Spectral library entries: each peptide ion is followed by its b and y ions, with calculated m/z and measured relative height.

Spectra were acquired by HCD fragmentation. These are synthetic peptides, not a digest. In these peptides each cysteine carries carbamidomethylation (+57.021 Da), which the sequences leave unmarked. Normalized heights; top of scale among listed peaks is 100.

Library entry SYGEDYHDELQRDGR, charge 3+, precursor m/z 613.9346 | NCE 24
232.1404: 8 [y2]
251.1026: 12 [b2]
308.1241: 4 [b3]
437.1667: 1 [b4]
437.2305: 3 [y7++]
494.7440: 2 [y8++]
563.2734: 7 [y9++]
644.8051: 10 [y10++]
702.3185: 14 [y11++]
766.8398: 7 [y12++]
795.3506: 100 [y13++]
804.8317: 6 [b13++]
876.8823: 3 [y14++]
967.3428: 1 [b8]

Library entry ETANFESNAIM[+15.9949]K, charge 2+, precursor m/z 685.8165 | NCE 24
147.1128: 19 [y1]
231.0975: 16 [b2]
294.1482: 45 [y2]
302.1347: 8 [b3]
407.2323: 21 [y3]
416.1776: 14 [b4]
478.2694: 16 [y4]
535.2527: 18 [y9++]
563.2460: 18 [b5]
570.7713: 19 [y10++]
592.3123: 19 [y5]
621.2952: 7 [y11++]
679.3444: 88 [y6]
692.2886: 6 [b6]
779.3206: 1 [b7]
808.3869: 100 [y7]
893.3635: 1 [b8]
955.4553: 57 [y8]
964.4007: 4 [b9]
1069.4983: 34 [y9]
1077.4847: 4 [b10]
1140.5354: 26 [y10]
1224.5201: 3 [b11]

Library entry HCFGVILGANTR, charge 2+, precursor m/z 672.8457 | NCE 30
175.1190: 10 [y1]
298.0968: 73 [b2]
445.1653: 7 [b3]
502.1867: 7 [b4]
518.2681: 20 [y5]
601.2551: 17 [b5]
631.3522: 23 [y6]
714.3392: 10 [b6]
744.4363: 37 [y7]
827.4233: 3 [b7]
843.5047: 10 [y8]
900.5261: 47 [y9]
1047.5946: 100 [y10]
1207.6252: 57 [y11]

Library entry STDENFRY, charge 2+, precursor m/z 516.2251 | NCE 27
182.0812: 6 [y1]
189.0870: 25 [b2]
304.1139: 5 [b3]
338.1823: 7 [y2]
422.1852: 1 [y6++]
425.6881: 1 [b7++]
433.1565: 2 [b4]
472.7090: 6 [y7++]
485.2507: 11 [y3]
599.2936: 25 [y4]
728.3362: 29 [y5]
843.3632: 100 [y6]
850.3690: 3 [b7]
944.4108: 4 [y7]

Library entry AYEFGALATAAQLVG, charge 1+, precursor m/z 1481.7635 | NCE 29
235.1077: 9 [b2]
364.1503: 7 [b3]
568.2402: 18 [b5]
639.2773: 73 [b6]
752.3614: 84 [b7]
823.3985: 100 [b8]
924.4462: 57 [b9]
995.4833: 52 [b10]
1066.5204: 53 [b11]
1194.5790: 36 [b12]
1307.6631: 48 [b13]
1406.7314: 12 [b14]

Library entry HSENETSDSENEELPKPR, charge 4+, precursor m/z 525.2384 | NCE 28
175.1190: 8 [y1]
225.0982: 10 [b2]
249.1634: 8 [y4++]
272.1717: 17 [y2]
299.1168: 6 [b5++]
349.6407: 12 [b6++]
354.1408: 4 [b3]
400.2069: 6 [y10+++]
400.2667: 2 [y3]
434.7480: 2 [y7++]
468.1837: 35 [b4]
491.7694: 23 [y8++]
497.3195: 52 [y4]
501.2425: 2 [y13+++]
556.2908: 19 [y9++]
597.2263: 79 [b5]
599.8068: 67 [y10++]
610.4035: 13 [y5]
657.3203: 58 [y11++]
680.2502: 15 [b12++]
698.2740: 10 [b6]
700.8362: 100 [y12++]
739.4461: 10 [y6]
751.3601: 15 [y13++]
868.4887: 4 [y7]
900.3330: 6 [b8]
982.5316: 8 [y8]

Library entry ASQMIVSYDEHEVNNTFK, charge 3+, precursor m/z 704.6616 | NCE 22
159.0764: 5 [b2]
287.1350: 14 [b3]
418.1755: 14 [b4]
531.2595: 12 [b5]
559.2673: 3 [y9++]
616.7808: 2 [y10++]
630.3279: 5 [b6]
698.3124: 14 [y11++]
741.8284: 45 [y12++]
791.3626: 100 [y13++]
847.9047: 64 [y14++]
913.4249: 71 [y15++]
977.4542: 12 [y16++]

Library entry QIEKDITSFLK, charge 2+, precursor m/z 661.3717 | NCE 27
147.1128: 43 [y1]
242.1499: 29 [b2]
260.1969: 36 [y2]
371.1925: 14 [b3]
407.2653: 14 [y3]
476.2791: 14 [y8++]
494.2973: 14 [y4]
540.8004: 7 [y9++]
595.3450: 21 [y5]
597.3425: 7 [y10++]
708.4291: 29 [y6]
823.4560: 57 [y7]
951.5510: 36 [y8]
1062.5466: 14 [b9]
1080.5935: 100 [y9]
1175.6306: 7 [b10]

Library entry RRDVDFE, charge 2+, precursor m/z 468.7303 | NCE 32
148.0604: 8 [y1]
264.1561: 4 [b4++]
295.1288: 8 [y2]
321.6695: 100 [b5++]
395.2037: 4 [b6++]
428.2365: 2 [b3]
642.3318: 1 [b5]

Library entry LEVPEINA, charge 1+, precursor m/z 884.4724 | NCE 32
204.0979: 14 [y2]
243.1339: 44 [b2]
317.1819: 24 [y3]
342.2024: 17 [b3]
439.2551: 6 [b4]
543.2773: 100 [y5]
568.2977: 11 [b5]
642.3457: 16 [y6]
681.3818: 7 [b6]

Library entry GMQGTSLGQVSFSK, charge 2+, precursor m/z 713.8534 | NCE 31
147.1128: 12 [y1]
189.0692: 20 [b2]
234.1448: 34 [y2]
317.1278: 9 [b3]
374.1493: 7 [b4]
381.2133: 18 [y3]
468.2453: 61 [y4]
475.1969: 3 [b5]
567.3137: 29 [y5]
619.8224: 6 [y12++]
695.3723: 10 [y6]
752.3937: 100 [y7]
865.4778: 36 [y8]
952.5098: 60 [y9]
1053.5575: 23 [y10]
1110.5790: 74 [y11]
1238.6376: 7 [y12]

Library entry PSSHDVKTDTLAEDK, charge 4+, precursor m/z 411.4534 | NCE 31
147.1128: 28 [y1]
185.0921: 6 [b2]
205.0951: 17 [b4++]
231.6134: 4 [y4++]
262.1397: 69 [y2]
262.6086: 12 [b5++]
272.1241: 2 [b3]
312.1428: 2 [b6++]
323.1542: 8 [b9+++]
356.8367: 8 [b10+++]
376.1903: 2 [b7++]
391.1823: 21 [y3]
409.1830: 4 [b4]
418.2104: 2 [b12+++]
426.7141: 7 [b8++]
457.8965: 2 [y12+++]
462.2195: 100 [y4]
484.2276: 13 [b9++]
510.7640: 4 [y9++]
515.9179: 4 [y14+++]
524.2100: 22 [b5]
534.7515: 19 [b10++]
575.3035: 13 [y5]
591.2935: 2 [b11++]
623.2784: 20 [b6]
676.3512: 5 [y6]
751.3734: 4 [b7]
852.4210: 4 [b8]
892.4258: 4 [y8]
967.4479: 2 [b9]